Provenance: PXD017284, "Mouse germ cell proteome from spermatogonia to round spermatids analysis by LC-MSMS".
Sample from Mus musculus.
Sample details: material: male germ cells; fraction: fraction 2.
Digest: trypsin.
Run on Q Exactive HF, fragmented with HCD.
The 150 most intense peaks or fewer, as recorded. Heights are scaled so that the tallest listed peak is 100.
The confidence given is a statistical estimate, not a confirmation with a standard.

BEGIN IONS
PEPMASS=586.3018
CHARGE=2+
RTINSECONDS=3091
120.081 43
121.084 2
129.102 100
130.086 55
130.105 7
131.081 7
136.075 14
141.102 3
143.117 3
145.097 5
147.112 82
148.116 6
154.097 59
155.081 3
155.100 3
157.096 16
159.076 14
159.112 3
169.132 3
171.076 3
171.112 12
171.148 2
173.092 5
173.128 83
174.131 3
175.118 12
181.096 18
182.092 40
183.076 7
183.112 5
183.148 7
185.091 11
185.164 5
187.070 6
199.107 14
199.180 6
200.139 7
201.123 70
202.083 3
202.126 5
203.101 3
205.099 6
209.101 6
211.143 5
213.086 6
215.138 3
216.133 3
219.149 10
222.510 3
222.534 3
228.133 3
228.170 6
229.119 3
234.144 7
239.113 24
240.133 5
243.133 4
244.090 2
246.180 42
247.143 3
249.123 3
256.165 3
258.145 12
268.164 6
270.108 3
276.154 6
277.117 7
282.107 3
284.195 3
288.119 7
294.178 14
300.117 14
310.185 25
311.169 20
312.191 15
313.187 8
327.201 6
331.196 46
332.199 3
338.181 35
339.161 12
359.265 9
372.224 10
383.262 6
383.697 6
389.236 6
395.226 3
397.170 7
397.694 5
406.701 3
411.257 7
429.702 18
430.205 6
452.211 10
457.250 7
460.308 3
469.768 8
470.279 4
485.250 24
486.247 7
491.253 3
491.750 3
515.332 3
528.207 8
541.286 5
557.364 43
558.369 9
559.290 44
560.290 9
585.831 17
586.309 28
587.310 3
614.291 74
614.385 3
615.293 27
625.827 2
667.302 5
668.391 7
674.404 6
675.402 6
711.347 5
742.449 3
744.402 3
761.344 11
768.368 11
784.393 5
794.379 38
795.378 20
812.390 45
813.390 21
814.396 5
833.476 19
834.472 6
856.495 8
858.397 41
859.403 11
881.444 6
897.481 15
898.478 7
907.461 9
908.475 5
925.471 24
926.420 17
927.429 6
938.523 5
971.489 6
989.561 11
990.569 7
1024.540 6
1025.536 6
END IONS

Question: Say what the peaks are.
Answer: [(147.112, "y(1)"), (234.144, "y(2)"), (331.196, "y(3)"), (559.290, "y(5)"), (761.344, "y(7)"), (858.397, "y(8)"), (429.702, "y(8)²⁺"), (971.489, "y(9)"), (201.123, "b(2)"), (411.257, "b(4)"), (129.102, "y(1)-H2O"), (130.086, "y(1)-NH3"), (216.133, "y(2)-H2O"), (313.187, "y(3)-H2O"), (183.112, "b(2)-H2O"), (173.128, "a(2)"), (383.262, "a(4)"), (282.107, "int(PSD-H2O)"), (300.117, "int(PSD)"), (397.170, "int(PSDP)"), (528.207, "int(PSDPM)"), (130.105, "y(1)-H2O+i"), (148.116, "y(1)+i"), (174.131, "a(2)+i"), (202.126, "b(2)+i"), (332.199, "y(3)+i"), (430.205, "y(8)²⁺+i"), (560.290, "y(5)+i"), (859.403, "y(8)+i")]

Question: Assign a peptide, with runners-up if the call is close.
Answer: SLLPSDPMPSK (confidence 99%)

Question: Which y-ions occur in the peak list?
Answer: y1, y2, y3, y5, y7, y8 and y9.

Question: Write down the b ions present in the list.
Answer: b2 and b4.

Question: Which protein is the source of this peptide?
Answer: Rab-like protein 6 (Rabl6, Q5U3K5), residues 467 to 477.